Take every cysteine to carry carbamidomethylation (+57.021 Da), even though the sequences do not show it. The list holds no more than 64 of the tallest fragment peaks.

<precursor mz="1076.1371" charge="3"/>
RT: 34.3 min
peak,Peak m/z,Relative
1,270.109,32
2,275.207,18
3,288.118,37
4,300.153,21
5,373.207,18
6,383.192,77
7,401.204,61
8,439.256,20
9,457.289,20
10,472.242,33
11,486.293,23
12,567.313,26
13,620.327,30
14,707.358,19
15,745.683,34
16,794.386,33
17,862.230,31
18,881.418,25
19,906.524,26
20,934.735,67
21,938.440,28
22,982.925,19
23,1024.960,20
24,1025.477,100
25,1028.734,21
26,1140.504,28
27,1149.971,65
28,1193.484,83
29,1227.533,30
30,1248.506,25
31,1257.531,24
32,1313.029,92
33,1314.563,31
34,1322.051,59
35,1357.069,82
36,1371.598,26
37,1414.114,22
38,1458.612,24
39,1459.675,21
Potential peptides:
#1 IGETLAQQSGSSSSSSSSSSGSSDSGSSSSEEKK - near certain
Modified residues: none
Molecular formula: C122H204N38O64
Theoretical neutral mass: 3225.3877 Da
Share of listed intensity explained: 71%
Backbone bonds with an ion: 18 of 33
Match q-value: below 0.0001
From protein: Uncharacterized protein (CHLRE_09g393200v5, A0A2K3DDD4)
Species: Chlamydomonas reinhardtii
Observed mass: 3225.389 Da
Residues the ladder does not order: I1-E3, A6-Q7, G10-S19, S30-E32
Ions assigned: 270.109 [int. GET-18] | 275.207 [y2] | 288.118 [int. GET] | 300.153 [b3] | 373.207 [a4] | 383.192 [b4-18] | 401.204 [b4] | 567.313 [b6-18] | 620.327 [y5] | 707.358 [y6] | 794.386 [y7] | 881.418 [y8] | 938.440 [y9] | 1025.477 [y10] | 1140.504 [y11] | 1149.971 [y25^2+] | 1193.484 [y26^2+] | 1227.533 [y12] | 1248.506 [y27-18^2+] | 1257.531 [y27^2+] | 1313.029 [y28-17^2+] | 1314.563 [y13] | 1357.069 [y29^2+] | 1371.598 [y14] | 1458.612 [y15]

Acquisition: Sample from Chlamydomonas reinhardtii. Conditions of this sample: material: soluble secretome of mating gametes; extract: SDS-PAGE gel slice, tryptic digest. Digestion: trypsin. Acquisition was done on Orbitrap Fusion.